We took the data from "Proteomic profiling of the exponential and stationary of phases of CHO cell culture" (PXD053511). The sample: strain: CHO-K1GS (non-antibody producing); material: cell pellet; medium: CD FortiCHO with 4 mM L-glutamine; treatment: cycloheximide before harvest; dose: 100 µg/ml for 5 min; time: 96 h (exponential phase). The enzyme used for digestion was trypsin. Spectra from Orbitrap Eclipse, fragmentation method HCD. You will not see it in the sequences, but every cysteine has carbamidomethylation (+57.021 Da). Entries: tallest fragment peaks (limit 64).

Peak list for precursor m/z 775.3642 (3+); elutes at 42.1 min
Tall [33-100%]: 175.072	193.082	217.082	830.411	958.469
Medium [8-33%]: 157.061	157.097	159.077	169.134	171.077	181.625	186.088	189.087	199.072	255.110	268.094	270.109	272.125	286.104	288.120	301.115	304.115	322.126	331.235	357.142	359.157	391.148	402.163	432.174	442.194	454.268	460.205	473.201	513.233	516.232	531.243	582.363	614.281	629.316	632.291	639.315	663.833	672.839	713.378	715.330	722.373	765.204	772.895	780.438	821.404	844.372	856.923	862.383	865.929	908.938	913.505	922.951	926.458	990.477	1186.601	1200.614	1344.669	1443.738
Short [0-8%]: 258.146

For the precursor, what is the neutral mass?
2323.071 Da = 3 × (m/z − 1.00728).

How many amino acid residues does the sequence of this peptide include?
Length: 24 residues.

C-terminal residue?
Serine (S)

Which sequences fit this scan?
VGDSTATTEKPVSAVTDANASESS (very high, 99%)

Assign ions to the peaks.
157.097 is b2+; 159.077 is SA internal; 171.077 is ST-H2O internal; 175.072 is y2-H2O+; 186.088 is AN internal; 189.087 is ST internal; 193.082 is y2+; 199.072 is TD-H2O internal; 217.082 is TD internal; 258.146 is EK internal; 270.109 is TDA-H2O internal; 272.125 is b3+; 288.120 is TDA internal; 301.115 is DAN internal; 304.115 is y3-H2O+; 322.126 is y3+; 359.157 is b4+; 391.148 is y4-H2O+; 402.163 is TDAN internal; 442.194 is b5-H2O+; 454.268 is EKPV internal; 460.205 is b5+; 513.233 is b6-H2O+; 531.243 is b6+; 614.281 is b7-H2O+; 632.291 is b7+; 663.833 is b14-H2O++; 672.839 is b14++; 715.330 is b8-H2O+; 722.373 is b15++; 772.895 is b16++; 821.404 is b17-H2O++; 830.411 is b17++; 844.372 is b9-H2O+; 856.923 is b18-H2O++; 862.383 is b9+; 865.929 is b18++; 922.951 is b19++; 958.469 is b20++; 990.477 is b10+; 1186.601 is b12+; 1344.669 is b14+; 1443.738 is b15+

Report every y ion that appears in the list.
y2 and y3.

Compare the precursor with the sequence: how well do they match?
The computed m/z is 775.3627; the error is therefore +1.9 ppm.

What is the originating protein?
Golgi reassembly stacking protein 2 (Gorasp2, A0A8C2M449), residues 431 to 454 (other genes whose proteins hold it: 1).

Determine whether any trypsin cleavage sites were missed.
Missed sites: 0.